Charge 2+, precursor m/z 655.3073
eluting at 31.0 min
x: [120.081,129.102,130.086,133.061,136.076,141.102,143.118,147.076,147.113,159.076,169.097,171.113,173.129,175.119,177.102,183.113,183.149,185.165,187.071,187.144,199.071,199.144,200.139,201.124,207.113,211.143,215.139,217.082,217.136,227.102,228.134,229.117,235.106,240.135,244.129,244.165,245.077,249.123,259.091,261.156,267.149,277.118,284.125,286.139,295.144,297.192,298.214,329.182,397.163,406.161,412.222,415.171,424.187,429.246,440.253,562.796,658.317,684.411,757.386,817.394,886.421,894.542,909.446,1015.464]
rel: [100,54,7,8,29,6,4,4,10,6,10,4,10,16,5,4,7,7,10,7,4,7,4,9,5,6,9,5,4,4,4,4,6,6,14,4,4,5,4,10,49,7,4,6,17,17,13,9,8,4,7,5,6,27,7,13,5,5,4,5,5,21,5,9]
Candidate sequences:
* FFEEVNDPAKN 99%
Elemental formula: C59H84N14O20
Calculated monoisotopic mass: 1308.5986 Da
Error: +1.1 ppm
Explained intensity: 42%
Bonds covered: 7 of 10
Protein's organism: Mus musculus
Precursor neutral mass: 1308.600 Da
Termini: one end was not made by the enzyme
Residues whose order the peaks leave open: N6-D7, P8-A9
Fragment matches:
| m/z | ion |
|---|---|
| 120.081 | imm. F |
| 133.061 | y1 |
| 244.129 | y2-NH3 |
| 261.156 | y2 |
| 267.149 | a2 |
| 284.125 | DPA internal |
| 295.144 | b2 |
| 297.192 | PAK internal |
| 406.161 | FEE internal |
| 412.222 | y4-NH3 |
| 424.187 | b3 |
| 429.246 | y4 |
| 658.317 | y6 |
| 757.386 | y7 |
| 886.421 | y8 |
| 1015.464 | y9 |

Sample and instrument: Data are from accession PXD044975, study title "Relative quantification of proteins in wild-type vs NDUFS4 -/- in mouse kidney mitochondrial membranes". The biological source of the sample is Mus musculus. Experimental condition: material: kidney mitochondrial membranes; genotype: Ndufs4 knockout (-/-); health: Leigh syndrome model; time: age 4-5 weeks. Digestion: trypsin. Fragmentation by HCD; spectra measured on Q Exactive HF.